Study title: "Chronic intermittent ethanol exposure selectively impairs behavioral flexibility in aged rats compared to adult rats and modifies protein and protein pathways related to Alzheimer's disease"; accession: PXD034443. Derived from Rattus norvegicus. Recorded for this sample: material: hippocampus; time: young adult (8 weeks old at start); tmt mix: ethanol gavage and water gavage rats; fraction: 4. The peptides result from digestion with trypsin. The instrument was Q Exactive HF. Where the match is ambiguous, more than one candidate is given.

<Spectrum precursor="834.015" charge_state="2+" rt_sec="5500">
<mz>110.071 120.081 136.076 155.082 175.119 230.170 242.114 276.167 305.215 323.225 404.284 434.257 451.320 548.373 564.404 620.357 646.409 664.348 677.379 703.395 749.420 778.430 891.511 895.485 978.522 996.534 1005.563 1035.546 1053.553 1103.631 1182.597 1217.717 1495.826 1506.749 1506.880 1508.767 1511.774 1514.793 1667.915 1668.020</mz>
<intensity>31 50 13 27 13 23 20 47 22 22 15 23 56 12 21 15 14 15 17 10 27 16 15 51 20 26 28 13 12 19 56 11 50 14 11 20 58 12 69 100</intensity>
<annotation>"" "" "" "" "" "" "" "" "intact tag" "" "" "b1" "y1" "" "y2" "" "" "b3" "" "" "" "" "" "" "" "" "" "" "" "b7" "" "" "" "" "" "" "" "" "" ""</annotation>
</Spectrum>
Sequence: (+304.21)-EETLLNVIK(+304.21) (0.90)
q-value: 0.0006 | Order not fixed by the main ion series: E2-T3, L4-V7